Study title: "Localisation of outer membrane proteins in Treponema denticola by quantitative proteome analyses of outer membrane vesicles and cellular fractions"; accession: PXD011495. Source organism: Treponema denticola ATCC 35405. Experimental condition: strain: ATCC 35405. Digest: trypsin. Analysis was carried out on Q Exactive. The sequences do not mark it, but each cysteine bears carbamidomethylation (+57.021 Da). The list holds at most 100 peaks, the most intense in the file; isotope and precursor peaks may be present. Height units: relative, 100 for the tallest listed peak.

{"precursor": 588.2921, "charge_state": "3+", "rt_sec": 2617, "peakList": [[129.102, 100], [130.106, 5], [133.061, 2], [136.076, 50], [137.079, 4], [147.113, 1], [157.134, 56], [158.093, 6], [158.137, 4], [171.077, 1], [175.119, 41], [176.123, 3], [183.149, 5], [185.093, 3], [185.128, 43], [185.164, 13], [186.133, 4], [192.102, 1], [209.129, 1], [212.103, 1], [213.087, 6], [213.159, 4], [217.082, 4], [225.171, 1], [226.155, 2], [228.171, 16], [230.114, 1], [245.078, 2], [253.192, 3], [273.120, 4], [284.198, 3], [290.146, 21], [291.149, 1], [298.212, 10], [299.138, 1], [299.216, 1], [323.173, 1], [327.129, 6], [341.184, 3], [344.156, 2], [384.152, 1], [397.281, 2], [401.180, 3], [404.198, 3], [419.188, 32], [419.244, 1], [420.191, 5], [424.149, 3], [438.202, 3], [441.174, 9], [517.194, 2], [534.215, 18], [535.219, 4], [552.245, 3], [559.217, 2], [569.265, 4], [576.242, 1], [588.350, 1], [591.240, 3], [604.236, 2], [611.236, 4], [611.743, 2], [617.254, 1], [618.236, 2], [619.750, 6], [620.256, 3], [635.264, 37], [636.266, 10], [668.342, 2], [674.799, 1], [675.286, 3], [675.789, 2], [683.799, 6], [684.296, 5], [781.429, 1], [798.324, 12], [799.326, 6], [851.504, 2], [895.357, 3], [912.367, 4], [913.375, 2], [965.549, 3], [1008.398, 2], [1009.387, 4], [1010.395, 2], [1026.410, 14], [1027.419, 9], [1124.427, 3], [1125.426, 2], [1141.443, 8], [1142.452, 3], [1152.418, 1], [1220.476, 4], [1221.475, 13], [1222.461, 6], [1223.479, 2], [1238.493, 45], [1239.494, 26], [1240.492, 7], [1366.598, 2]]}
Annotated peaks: y1 (175.12), y2 (290.15), y3 (419.19), y4 (534.22), y5 (635.26), y6 (798.32), y7 (912.37), y8 (1026.41), y9 (1141.44), y10 (1238.49), y10++ (619.75), y11 (1366.60), y11++ (683.80), b2 (185.13), b3 (298.21), b4 (397.28), b8 (851.50), b9 (965.55), y1-NH3 (158.09), y2-NH3 (273.12), y3-H2O (401.18), y4-NH3 (517.19), y5-H2O (617.25), y5-NH3 (618.24), y8-H2O (1008.40), y8-NH3 (1009.39), y9-NH3 (1124.43), y10-H2O (1220.48), y10-NH3 (1221.48), y10-NH3++ (611.24), y11-H2O++ (674.80), y11-NH3++ (675.29), a2 (157.13), int(PD-CO) (185.09), int(IV-CO) (185.16), int(PD) (213.09), int(IV) (213.16), int(TD) (217.08), int(KP) (226.16), int(VK) (228.17), int(DE) (245.08), int(AIV) (284.20), int(PDN) (327.13), int(KPD) (341.18), int(PDNN) (441.17), int(PDNNY) (604.24), immonium Y (136.08), immonium Y 13C (137.08), a2 13C (158.14), y1 13C (176.12), b2 13C (186.13), y2 13C (291.15), b3 13C (299.22), y3 13C (420.19), y4 13C (535.22), y10-NH3++ 13C (611.74), y10++ 13C (620.26), y5 13C (636.27), y11-NH3++ 13C (675.79), y11++ 13C (684.30), y6 13C (799.33), y7 13C (913.38), y8-NH3 13C (1010.40), y8 13C (1027.42), y9-NH3 13C (1125.43), y9 13C (1142.45), y10 13C (1239.49), y10 13C2 (1240.49)
Likeliest peptide: LAIVKPDNNYTDEDR
Confidence: secure
Lower-ranked matches: -
Molecular formula: C75H119N21O28; Theoretical neutral mass: 1761.8533 Da; Mass error: +0.6 ppm; Matched intensity: 79%; Cleavages seen: 13 of 14; Neutral mass: 1761.854 Da; Order taken from the database: L1-A2